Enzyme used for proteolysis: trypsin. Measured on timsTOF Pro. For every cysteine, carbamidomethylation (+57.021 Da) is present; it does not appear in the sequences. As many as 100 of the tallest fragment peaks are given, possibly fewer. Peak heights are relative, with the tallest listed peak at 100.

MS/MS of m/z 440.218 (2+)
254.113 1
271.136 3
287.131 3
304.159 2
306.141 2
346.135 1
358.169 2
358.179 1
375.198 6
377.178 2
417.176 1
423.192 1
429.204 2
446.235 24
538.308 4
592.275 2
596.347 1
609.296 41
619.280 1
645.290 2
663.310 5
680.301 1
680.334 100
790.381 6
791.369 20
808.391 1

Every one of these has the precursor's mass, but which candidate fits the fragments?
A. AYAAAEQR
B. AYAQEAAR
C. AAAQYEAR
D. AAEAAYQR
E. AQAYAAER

Option E. For the b and y ions, the match counts are 3 for A, 3 for B, 2 for C, 1 for D and 7 for E.

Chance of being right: 99%
Ions assigned:
* 254.113 = b3-17
* 271.136 = b3
* 287.131 = y2-17
* 304.159 = y2
* 306.141 = internal AYA
* 358.169 = y3-17
* 375.198 = y3
* 377.178 = internal AYAA
* 417.176 = b4-17
* 429.204 = y4-17
* 446.235 = y4
* 592.275 = y5-17
* 609.296 = y5
* 663.310 = y6-17
* 680.334 = y6
* 790.381 = y7-18
* 791.369 = y7-17
* 808.391 = y7